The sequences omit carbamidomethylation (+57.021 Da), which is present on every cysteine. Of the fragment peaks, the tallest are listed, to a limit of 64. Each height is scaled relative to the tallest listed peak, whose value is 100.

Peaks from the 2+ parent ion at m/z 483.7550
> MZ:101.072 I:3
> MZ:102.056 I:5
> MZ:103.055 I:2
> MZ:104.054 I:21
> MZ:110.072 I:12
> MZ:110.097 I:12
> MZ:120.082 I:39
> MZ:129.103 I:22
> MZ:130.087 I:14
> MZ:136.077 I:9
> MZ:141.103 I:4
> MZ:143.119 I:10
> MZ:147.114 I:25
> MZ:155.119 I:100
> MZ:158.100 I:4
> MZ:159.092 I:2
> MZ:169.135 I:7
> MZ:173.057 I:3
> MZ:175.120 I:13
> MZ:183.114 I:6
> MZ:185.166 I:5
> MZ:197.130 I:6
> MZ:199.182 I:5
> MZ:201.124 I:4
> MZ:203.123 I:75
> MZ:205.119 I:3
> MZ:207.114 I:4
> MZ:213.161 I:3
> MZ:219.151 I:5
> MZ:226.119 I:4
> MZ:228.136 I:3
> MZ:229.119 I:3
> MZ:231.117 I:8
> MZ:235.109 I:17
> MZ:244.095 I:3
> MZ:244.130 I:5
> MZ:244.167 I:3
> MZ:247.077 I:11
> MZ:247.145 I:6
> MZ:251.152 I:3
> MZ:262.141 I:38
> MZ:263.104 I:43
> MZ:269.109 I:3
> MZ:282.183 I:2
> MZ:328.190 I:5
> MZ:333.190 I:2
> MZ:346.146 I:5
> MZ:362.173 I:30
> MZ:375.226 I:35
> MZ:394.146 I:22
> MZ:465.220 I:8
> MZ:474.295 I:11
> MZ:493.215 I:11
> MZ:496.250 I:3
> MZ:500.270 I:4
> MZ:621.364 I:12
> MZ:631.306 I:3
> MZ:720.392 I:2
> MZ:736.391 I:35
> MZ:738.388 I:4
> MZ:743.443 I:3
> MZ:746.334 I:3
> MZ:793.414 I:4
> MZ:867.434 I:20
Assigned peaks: 147.114: y1, 262.141: y2, 375.226: y3, 474.295: y4, 621.364: y5, 736.391: y6, 867.434: y7, 231.117: b2, 346.146: b3, 493.215: b4, 129.103: y1-H2O, 130.087: y1-NH3, 244.130: y2-H2O, 203.123: a2, 465.220: a4, 185.166: int VI-CO, 201.124: int ID-CO, 213.161: int VI, 219.151: int FV-CO, 229.119: int ID, 235.109: int DF-CO, 247.077: int MD, 247.145: int FV, 263.104: int DF, 328.190: int VID, 362.173: int DFV, 394.146: int MDF, 104.054: imm M, 120.082: imm F
Top hit: VMDFVIDK
P(correct): 0.99
Monoisotopic mass: 965.4892 Da
Precursor error: +6.5 ppm
Share of listed intensity explained: 68%
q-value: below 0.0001
Organism: Candida albicans

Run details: The biological material was derived from Candida albicans. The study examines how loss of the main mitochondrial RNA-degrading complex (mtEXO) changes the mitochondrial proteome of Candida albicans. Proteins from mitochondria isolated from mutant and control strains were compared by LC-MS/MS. Experimental condition: material: isolated mitochondria; extract: FASP trypsin digest. enzyme=trypsin. The instrument was LTQ Orbitrap Elite, and the fragmentation method was HCD.